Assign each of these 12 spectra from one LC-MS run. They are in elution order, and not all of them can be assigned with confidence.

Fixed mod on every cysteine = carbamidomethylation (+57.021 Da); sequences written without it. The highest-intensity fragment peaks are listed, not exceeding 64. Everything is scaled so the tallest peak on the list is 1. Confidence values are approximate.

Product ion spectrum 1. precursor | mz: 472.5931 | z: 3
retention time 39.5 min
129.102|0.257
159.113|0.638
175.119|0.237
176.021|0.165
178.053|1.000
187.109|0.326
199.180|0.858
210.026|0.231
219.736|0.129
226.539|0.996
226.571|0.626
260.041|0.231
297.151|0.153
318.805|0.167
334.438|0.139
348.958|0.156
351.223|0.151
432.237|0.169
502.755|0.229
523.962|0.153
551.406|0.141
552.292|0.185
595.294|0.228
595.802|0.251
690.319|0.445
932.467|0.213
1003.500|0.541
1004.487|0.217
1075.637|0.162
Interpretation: LISVANKEEWAR (confidence 0.99)
Calculated mass: 1414.7569 Da
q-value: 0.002
Precursor neutral mass: 1414.757 Da
Labelled peaks:
175.119 → y1
432.237 → y3
690.319 → y5
932.467 → y7
1003.500 → y8
595.294 → y10(2+)
199.180 → a2

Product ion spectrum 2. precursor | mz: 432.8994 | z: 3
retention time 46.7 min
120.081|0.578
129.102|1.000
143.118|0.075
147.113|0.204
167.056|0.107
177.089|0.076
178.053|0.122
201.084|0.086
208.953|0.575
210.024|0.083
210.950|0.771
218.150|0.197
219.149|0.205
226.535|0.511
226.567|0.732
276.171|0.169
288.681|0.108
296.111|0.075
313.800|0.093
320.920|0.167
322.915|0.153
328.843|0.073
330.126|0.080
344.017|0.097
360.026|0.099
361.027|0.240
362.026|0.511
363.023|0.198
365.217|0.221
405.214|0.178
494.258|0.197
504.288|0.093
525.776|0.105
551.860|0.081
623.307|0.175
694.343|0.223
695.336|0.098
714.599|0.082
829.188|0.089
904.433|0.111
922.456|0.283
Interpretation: VFKEVAEEFAK (confidence 0.99)
Calculated mass: 1295.6762 Da
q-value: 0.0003
From protein: Pyruvate synthase subunit PorA (porA, A0A7C4WD37)
Precursor neutral mass: 1295.676 Da
Labelled peaks:
147.113 → y1
218.150 → y2
365.217 → y3
494.258 → y4
623.307 → y5
694.343 → y6
922.456 → y8
525.776 → y9(2+)
504.288 → b4
129.102 → y1-H2O
904.433 → y8-H2O
219.149 → a2
405.214 → internal-FKE
120.081 → immonium F

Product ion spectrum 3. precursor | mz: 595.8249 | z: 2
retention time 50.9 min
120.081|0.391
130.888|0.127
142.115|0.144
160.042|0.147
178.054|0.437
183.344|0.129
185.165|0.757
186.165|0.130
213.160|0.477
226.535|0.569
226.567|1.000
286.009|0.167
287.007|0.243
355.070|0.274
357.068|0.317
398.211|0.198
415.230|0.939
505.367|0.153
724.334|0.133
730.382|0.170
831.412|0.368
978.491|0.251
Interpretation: VLFTDTVPNGK (confidence 0.90)
Calculated mass: 1189.6343 Da
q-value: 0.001
From protein: Pyrrolo-quinoline quinone repeat domain-containing protein (ENT72_06725, A0A172T1Z3)
Precursor neutral mass: 1189.635 Da
Labelled peaks:
415.230 → y4
730.382 → y7
831.412 → y8
978.491 → y9
213.160 → b2
185.165 → a2
120.081 → immonium F

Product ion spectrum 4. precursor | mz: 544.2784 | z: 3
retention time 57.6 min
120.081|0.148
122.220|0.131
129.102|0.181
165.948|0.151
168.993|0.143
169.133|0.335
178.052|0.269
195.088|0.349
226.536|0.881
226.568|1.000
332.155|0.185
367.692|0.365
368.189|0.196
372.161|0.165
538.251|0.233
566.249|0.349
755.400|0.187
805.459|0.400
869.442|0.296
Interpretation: GHSFHPVPIM[Oxidation]FFAK (confidence 0.90)
Calculated mass: 1629.8126 Da
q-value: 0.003
Precursor neutral mass: 1629.813 Da
Labelled peaks:
869.442 → y7
195.088 → b2
566.249 → b5
332.155 → b6(2+)
129.102 → y1-H2O
805.459 → y7-CH4SO
538.251 → a5
120.081 → immonium F

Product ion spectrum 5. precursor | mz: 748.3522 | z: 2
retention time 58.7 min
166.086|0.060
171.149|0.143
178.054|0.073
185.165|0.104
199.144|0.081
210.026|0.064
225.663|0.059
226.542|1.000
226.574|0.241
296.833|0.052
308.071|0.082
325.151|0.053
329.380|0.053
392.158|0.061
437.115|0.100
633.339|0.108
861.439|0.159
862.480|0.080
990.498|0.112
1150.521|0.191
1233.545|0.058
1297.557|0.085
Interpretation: VVM[Oxidation]CEIDEMVVR (confidence 0.90)
Calculated mass: 1494.6881 Da
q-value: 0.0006
From protein: Polyamine aminopropyltransferase (speE, A0A172T3N7)
Precursor neutral mass: 1494.690 Da
Labelled peaks:
633.339 → y5
990.498 → y8
1150.521 → y9
1297.557 → y10
199.144 → b2
171.149 → a2
437.115 → internal-M[Oxidation]CE

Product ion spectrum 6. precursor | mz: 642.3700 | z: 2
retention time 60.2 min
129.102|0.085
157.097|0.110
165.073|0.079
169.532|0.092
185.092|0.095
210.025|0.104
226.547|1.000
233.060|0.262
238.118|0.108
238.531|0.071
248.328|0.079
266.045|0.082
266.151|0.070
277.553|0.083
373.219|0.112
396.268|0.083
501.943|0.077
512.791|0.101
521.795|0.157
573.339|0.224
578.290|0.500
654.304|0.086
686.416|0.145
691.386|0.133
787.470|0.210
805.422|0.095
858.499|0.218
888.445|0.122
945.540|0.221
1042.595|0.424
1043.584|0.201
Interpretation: AGIPSATISIPTR (confidence 0.99)
Calculated mass: 1282.7245 Da
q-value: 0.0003
From protein: Aminopeptidase (ENT72_01830, A0A172T5S2)
Precursor neutral mass: 1282.725 Da
Labelled peaks:
373.219 → y3
573.339 → y5
686.416 → y6
787.470 → y7
858.499 → y8
945.540 → y9
1042.595 → y10
521.795 → y10(2+)
512.791 → y10-H2O(2+)

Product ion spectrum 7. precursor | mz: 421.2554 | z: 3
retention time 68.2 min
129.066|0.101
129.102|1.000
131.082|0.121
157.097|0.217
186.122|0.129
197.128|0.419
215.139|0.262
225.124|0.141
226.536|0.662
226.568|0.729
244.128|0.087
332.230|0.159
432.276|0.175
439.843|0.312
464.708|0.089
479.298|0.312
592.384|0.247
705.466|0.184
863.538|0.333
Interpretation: ELGVSAILFGKK (confidence 0.90)
Calculated mass: 1260.7442 Da
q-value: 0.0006
Precursor neutral mass: 1260.744 Da
Labelled peaks:
332.230 → y3
479.298 → y4
592.384 → y5
705.466 → y6
863.538 → y8
432.276 → y8(2+)
129.102 → y1-H2O
225.124 → b2-H2O
215.139 → a2
244.128 → internal-GVS

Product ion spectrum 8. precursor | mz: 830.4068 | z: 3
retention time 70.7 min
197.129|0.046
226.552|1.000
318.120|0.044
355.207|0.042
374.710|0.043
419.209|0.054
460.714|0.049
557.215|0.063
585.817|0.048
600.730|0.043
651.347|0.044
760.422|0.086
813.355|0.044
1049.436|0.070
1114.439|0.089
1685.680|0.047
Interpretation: GPDGKPVPTLTLLSPGM[Oxidation]DYDPM[Oxidation]R (confidence 0.60); or something else (confidence 0.40)
Precursor neutral mass: 2488.199 Da
Labelled peaks:
419.209 → y3
557.215 → y9(2+)
600.730 → y10(2+)
651.347 → b7
374.710 → b8(2+)
355.207 → y3-CH4SO
1049.436 → y9-CH4SO

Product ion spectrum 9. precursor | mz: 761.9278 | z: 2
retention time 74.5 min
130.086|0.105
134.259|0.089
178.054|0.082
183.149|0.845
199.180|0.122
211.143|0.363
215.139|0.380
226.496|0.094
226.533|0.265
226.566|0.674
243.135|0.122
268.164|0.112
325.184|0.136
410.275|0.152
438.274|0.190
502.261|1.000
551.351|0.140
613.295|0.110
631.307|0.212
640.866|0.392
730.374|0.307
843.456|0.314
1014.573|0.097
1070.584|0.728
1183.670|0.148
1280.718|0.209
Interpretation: EIPIGGLIVEPGNSK (confidence 0.99)
Calculated mass: 1521.8403 Da
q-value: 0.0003
From protein: 4Fe-4S dicluster domain-containing protein (ENL60_02840, A0A172T508)
Precursor neutral mass: 1521.841 Da
Labelled peaks:
502.261 → y5
631.307 → y6
730.374 → y7
843.456 → y8
1070.584 → y11
1183.670 → y12
1280.718 → y13
640.866 → y13(2+)
243.135 → b2
130.086 → y1-NH3
613.295 → y6-H2O
215.139 → a2
183.149 → internal-IP-CO
211.143 → internal-IP
268.164 → internal-PIG
325.184 → internal-PIGG
438.274 → internal-PIGGL

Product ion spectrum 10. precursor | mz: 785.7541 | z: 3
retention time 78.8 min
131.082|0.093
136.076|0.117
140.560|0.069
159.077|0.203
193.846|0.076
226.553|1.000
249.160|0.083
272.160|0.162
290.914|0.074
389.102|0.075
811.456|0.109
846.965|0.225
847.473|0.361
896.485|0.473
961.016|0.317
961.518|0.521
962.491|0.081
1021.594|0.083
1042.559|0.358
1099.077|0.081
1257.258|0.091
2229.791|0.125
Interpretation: SALYEVAVRPQIGSYVYGLGGR (confidence 0.55); or SALYEVAVRPQLGSYVYGLGGR (confidence 0.35)
Precursor neutral mass: 2354.240 Da
Labelled peaks, assuming the first:
811.456 → y15(2+)
846.965 → y16(2+)
896.485 → y17(2+)
961.016 → y18(2+)
1042.559 → y19(2+)
1099.077 → y20(2+)
159.077 → b2
272.160 → b3
131.082 → a2
136.076 → immonium Y
847.473 → y16(2+) isotope
961.518 → y18(2+) isotope

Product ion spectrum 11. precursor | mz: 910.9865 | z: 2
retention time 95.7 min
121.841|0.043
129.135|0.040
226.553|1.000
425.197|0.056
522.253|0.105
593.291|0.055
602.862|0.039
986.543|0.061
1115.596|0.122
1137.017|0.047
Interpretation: [Gln->pyro-Glu]-QVVDPAIEVEGDNVIIK (confidence 0.90)
Calculated mass: 1819.9567 Da
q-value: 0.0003
From protein: ABC transporter substrate-binding protein (ENT77_01400, A0A7C5VNL3)
Precursor neutral mass: 1819.958 Da
Labelled peaks:
986.543 → y9
1115.596 → y10
425.197 → b4
522.253 → b5
593.291 → b6

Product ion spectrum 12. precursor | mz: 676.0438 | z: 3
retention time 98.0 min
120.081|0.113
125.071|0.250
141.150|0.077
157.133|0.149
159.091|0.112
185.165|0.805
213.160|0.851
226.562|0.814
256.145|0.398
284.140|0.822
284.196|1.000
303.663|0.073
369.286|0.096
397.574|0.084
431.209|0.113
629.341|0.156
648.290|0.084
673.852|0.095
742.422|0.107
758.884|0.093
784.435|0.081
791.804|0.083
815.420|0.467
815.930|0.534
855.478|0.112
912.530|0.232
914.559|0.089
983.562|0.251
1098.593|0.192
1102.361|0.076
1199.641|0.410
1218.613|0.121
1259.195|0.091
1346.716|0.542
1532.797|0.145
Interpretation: IVAIPWFTDAGLLYYRK (confidence 0.99)
Calculated mass: 2025.1088 Da
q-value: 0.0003
Precursor neutral mass: 2025.110 Da
Labelled peaks:
629.341 → y4
742.422 → y5
912.530 → y7
983.562 → y8
1098.593 → y9
1199.641 → y10
1346.716 → y11
673.852 → y11(2+)
1532.797 → y12
815.420 → y13(2+)
213.160 → b2
284.196 → b3
185.165 → a2
256.145 → internal-PW-CO
284.140 → internal-PW
431.209 → internal-PWF
120.081 → immonium F
159.091 → immonium W

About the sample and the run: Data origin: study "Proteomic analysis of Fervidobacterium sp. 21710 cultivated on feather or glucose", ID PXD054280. Sample details: organism: Fervidobacterium sp; strain: DSM 21710; genome: CP126500. Protein cleavage by trypsin. Instrument | Orbitrap Exploris 480.